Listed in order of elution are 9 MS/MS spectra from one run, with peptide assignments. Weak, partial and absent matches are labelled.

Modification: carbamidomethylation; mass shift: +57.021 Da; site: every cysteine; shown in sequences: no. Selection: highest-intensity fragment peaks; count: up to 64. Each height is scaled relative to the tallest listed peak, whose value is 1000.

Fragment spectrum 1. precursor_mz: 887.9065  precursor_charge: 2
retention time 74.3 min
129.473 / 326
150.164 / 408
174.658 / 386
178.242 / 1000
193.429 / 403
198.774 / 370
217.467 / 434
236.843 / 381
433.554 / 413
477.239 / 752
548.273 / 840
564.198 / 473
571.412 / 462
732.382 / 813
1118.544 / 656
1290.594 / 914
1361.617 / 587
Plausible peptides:
1) ADLNAGDN(+0.98)GDVAIANESK (80%)
Annotation:
477.239  y4
548.273  y5
732.382  y7
1118.544  y11
1290.594  y13
1361.617  y14

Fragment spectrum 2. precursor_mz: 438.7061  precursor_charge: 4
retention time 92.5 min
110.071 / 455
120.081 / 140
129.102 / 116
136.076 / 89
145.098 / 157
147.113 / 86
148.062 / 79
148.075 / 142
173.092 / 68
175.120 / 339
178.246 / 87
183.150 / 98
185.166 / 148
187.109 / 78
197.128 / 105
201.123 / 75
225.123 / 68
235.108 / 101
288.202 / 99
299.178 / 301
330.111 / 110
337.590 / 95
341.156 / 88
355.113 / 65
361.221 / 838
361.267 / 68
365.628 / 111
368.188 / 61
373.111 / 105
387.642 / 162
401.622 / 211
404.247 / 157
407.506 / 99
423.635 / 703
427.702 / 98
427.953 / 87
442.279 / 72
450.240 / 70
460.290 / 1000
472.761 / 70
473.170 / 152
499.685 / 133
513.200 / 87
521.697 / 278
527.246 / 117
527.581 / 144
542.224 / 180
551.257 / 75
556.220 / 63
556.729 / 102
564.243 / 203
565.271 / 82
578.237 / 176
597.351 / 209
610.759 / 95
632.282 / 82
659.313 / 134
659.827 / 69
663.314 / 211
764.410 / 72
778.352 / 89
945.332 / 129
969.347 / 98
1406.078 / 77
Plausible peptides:
1) TADFSGNDVPLHVSVR, carrying a calcium ion in place of two protons (+37.947 Da) at an undetermined site (40%)
Annotation:
175.120  y1
361.221  y3
460.290  y4
597.351  y5
299.178  y5 2+
404.247  y7 2+
659.313  y12 2+
527.246  y14 3+
173.092  b2
945.332  b9
442.279  y4-H2O
145.098  a2
187.109  int VS
197.128  int VP
235.108  int FS
110.071  H immonium
120.081  F immonium
527.581  y14 3+ isotope

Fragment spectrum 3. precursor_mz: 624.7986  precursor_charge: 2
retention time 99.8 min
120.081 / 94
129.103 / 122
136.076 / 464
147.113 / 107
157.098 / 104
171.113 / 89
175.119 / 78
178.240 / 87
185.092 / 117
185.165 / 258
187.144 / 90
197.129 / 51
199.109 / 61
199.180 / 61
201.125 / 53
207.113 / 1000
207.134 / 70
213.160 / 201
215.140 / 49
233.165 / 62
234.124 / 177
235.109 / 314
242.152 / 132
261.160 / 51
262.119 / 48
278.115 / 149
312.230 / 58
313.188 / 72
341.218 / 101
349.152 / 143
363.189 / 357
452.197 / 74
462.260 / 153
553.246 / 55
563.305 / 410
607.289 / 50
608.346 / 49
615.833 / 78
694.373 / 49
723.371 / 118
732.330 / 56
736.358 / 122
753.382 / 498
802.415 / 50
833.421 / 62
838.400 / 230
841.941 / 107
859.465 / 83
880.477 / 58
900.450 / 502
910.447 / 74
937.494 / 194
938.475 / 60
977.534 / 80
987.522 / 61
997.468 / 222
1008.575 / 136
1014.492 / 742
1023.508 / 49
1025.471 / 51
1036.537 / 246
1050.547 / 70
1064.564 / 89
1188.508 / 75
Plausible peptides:
1) AYNFW(+3.99)TVSEK (90%)
Bond coverage: 7 of 9
Residues whose order the peaks leave open: A1-Y2, S8-E9
Annotation:
147.113  y1
363.189  y3
462.260  y4
563.305  y5
753.382  y6
900.450  y7
1014.492  y8
235.109  b2
349.152  b3
129.103  y1-H2O
736.358  y6-NH3
997.468  y8-NH3
207.113  a2
201.125  int TV
234.124  int NF-CO
262.119  int NF
278.115  int YN
452.197  int NFW(+3.99)
553.246  int NFW(+3.99)T
120.081  F immonium
136.076  Y immonium

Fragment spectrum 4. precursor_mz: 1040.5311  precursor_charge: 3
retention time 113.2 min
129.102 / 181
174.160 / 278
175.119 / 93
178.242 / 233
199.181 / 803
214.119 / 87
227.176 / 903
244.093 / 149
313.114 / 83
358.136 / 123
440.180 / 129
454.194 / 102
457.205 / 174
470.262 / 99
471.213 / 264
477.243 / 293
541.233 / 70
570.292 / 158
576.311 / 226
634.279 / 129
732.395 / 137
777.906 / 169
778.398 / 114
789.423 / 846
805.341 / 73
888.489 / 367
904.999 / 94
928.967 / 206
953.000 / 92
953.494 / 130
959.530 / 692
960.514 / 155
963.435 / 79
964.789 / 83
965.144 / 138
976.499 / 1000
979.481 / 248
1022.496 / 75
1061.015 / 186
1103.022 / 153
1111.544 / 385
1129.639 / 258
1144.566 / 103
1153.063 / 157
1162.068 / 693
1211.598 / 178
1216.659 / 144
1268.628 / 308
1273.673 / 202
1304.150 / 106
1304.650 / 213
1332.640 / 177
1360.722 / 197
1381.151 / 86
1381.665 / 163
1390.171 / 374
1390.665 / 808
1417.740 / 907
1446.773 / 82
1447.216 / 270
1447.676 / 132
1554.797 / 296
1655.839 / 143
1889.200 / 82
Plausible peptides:
1) ILLN(+0.98)GANVTTYTSNTHGSGSGIAVGGVVGGSTR isolated at M+1 (90%)
Bond coverage: 25 of 32
Residues whose order the peaks leave open: S13-N14, G21-I22, G26-V27, G29-T32
Annotation:
175.119  y1
477.243  y5
576.311  y6
732.395  y8
789.423  y9
888.489  y10
959.530  y11
1129.639  y13
1216.659  y14
1273.673  y15
1360.722  y16
1417.740  y17
1554.797  y18
777.906  y18 2+
1655.839  y19
928.967  y21 2+
979.481  y22 2+
1061.015  y23 2+
1111.544  y24 2+
1162.068  y25 2+
1211.598  y26 2+
1268.628  y27 2+
1304.150  y28 2+
1332.640  y29 2+
1390.171  y30 2+
227.176  b2
1103.022  y24-NH3 2+
1153.063  y25-H2O 2+
1381.151  y30-H2O 2+
1381.665  y30-NH3 2+
199.181  a2
214.119  int NV
244.093  int N(+0.98)GA
358.136  int N(+0.98)GAN
1304.650  y28 2+ isotope
1390.665  y30 2+ isotope

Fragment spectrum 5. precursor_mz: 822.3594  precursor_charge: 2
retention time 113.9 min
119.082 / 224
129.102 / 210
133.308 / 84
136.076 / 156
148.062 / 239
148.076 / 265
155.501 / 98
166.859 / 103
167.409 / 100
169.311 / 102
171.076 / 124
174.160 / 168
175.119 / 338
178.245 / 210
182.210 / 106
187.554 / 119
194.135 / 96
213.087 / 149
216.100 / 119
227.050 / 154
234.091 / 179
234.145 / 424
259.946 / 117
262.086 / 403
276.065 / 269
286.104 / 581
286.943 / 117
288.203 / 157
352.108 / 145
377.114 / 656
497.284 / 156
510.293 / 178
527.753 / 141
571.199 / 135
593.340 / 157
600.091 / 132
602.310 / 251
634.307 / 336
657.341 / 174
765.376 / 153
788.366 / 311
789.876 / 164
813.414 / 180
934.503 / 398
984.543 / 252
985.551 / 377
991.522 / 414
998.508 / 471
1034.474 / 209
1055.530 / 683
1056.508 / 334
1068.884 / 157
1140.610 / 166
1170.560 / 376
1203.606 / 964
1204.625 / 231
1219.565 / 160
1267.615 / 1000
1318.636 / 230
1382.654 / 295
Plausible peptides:
1) TCDPN(+0.98)GPLMM(+15.99)YISK (90%)
2) TCDPN(+0.98)GPLM(+15.99)MYISK (10%)
Bond coverage: 8 of 13
Residues whose order the peaks leave open: T1-C2, P7-L8, M9-M10, Y11-I12, S13-K14
Annotation, taking the likeliest candidate:
234.145  y2
510.293  y4
788.366  y6
998.508  y8
1055.530  y9
1170.560  y10
1267.615  y11
634.307  y11 2+
1382.654  y12
262.086  b2
377.114  b3
129.102  y1-H2O
1203.606  y11-CH4SO
602.310  y11-CH4SO 2+
1318.636  y12-CH4SO
234.091  a2
136.076  Y immonium

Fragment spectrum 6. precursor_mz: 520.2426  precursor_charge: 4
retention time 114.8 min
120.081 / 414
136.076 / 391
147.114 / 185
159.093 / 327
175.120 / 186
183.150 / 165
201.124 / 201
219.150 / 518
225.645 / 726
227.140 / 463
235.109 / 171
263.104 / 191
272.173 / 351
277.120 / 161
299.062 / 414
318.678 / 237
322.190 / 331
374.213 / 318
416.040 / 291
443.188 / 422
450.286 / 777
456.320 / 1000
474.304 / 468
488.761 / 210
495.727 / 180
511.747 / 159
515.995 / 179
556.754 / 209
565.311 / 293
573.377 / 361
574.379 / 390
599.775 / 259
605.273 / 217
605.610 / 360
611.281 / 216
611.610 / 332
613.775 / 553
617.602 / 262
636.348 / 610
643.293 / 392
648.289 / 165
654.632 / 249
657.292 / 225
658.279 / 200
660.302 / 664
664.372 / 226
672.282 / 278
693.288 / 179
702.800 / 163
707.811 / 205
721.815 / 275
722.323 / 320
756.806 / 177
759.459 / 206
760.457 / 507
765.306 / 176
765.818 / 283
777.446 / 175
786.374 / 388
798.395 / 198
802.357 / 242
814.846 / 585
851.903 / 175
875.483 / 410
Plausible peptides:
1) VFEVSLGDLNNSEADFRK with a calcium ion in place of two protons (+37.947 Da) (unlocalised) (40%)
Annotation:
147.114  y1
450.286  y3
225.645  y3 2+
565.311  y4
636.348  y5
318.678  y5 2+
802.357  y14 2+
851.903  y15 2+
611.281  y16 3+
660.302  y17 3+
693.288  y12-H2O 2+
219.150  a2
515.995  parent-NH3 4+
120.081  F immonium
611.610  y16 3+ isotope

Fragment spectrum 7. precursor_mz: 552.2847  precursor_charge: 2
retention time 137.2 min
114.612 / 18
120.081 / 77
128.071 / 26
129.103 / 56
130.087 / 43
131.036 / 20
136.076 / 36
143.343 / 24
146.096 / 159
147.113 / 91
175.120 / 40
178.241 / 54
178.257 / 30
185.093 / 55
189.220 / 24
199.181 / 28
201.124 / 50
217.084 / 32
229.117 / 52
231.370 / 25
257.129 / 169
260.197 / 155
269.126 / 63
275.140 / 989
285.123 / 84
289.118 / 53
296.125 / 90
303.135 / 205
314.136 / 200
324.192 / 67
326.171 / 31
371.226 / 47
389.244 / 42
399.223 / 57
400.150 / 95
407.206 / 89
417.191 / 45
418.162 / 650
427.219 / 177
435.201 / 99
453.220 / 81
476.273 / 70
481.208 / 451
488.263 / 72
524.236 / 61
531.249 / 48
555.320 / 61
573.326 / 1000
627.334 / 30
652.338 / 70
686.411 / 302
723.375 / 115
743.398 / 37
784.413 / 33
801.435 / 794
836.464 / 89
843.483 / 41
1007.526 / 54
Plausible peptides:
1) (+26.02)-EFDLPSELK (85%)
Bond coverage: 7 of 8
Residues whose order the peaks leave open: E1-F2
Annotation:
147.113  y1
260.197  y2
389.244  y3
476.273  y4
573.326  y5
686.411  y6
801.435  y7
303.135  b2
418.162  b3
531.249  b4
129.103  y1-H2O
130.087  y1-NH3
371.226  y3-H2O
555.320  y5-H2O
784.413  y7-NH3
285.123  b2-H2O
400.150  b3-H2O
128.071  a1
275.140  a2
185.093  int PS
201.124  int DL-CO
217.084  int SE
229.117  int DL
296.125  int PSE-H2O
314.136  int PSE
326.171  int DLP
427.219  int LPSE
120.081  F immonium

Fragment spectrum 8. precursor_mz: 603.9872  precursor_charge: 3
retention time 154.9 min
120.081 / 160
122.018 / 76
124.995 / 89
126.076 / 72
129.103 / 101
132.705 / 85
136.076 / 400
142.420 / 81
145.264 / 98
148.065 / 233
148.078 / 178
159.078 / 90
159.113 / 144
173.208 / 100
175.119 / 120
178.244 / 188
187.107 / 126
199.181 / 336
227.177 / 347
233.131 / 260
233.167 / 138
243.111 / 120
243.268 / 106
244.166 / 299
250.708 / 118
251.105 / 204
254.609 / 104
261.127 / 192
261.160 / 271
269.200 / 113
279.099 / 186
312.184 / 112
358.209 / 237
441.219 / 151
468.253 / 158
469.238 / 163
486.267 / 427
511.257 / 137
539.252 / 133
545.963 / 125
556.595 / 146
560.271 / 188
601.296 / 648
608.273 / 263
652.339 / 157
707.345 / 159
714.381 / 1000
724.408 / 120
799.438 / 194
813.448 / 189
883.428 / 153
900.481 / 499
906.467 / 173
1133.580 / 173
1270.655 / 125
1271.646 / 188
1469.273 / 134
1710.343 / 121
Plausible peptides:
1) YDIFISVASVLDQNPK isolated at M+1 (99%)
Bond coverage: 10 of 15
Residues whose order the peaks leave open: Y1-D2, I3-F4, S6-A8, P15-K16
Annotation:
244.166  y2
358.209  y3
486.267  y4
601.296  y5
714.381  y6
813.448  y7
900.481  y8
279.099  b2
539.252  b4
652.339  b5
129.103  y1-H2O
469.238  y4-NH3
251.105  a2
511.257  a4
159.078  int AS
159.113  int SV-CO
187.107  int SV
233.167  int IF-CO
243.111  int QN
261.160  int IF
120.081  F immonium
136.076  Y immonium

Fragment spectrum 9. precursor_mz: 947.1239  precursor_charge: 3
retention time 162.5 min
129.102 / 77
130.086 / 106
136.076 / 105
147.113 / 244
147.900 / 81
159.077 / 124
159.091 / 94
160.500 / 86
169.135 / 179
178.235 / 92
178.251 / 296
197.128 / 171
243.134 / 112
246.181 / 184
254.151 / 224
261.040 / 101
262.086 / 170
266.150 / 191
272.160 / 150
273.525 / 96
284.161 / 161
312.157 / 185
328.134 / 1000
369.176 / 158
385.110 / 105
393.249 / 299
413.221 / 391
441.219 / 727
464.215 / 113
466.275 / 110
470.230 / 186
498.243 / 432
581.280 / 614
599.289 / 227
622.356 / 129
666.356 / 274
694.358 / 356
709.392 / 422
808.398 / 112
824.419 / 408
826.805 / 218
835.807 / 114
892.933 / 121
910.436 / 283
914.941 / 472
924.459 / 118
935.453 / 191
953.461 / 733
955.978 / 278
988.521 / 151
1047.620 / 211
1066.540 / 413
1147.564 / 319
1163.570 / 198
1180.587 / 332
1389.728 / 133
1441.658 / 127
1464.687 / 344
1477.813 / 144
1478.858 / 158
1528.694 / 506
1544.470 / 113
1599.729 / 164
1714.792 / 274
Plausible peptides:
1) CLALGTIDTPVSVSNMNLEDSTQFVK (90%)
Bond coverage: 9 of 25
Residues whose order the peaks leave open: C1-M16, T22-Q23
Annotation:
147.113  y1
246.181  y2
393.249  y3
197.128  y3 2+
622.356  y5
709.392  y6
824.419  y7
953.461  y8
1066.540  y9
1180.587  y10
129.102  y1-H2O
130.086  y1-NH3
935.453  y8-H2O
1163.570  y10-NH3
254.151  int LGT-H2O
266.150  int PVS-H2O
272.160  int LGT
284.161  int PVS
464.215  int STQF

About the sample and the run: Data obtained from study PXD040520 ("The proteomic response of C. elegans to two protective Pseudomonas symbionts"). The sample was obtained from Caenorhabditis elegans. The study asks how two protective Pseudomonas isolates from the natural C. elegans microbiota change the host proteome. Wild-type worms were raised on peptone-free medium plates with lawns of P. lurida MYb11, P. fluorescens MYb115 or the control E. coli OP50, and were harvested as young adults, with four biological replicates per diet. The sample: material: whole body; genotype: wild type; treatment: Escherichia coli OP50 (control); time: 12 h post L4 (young adult); medium: peptone-free medium plates. The enzyme used for digestion was trypsin. MS/MS on Orbitrap Fusion Lumos, fragmentation by HCD.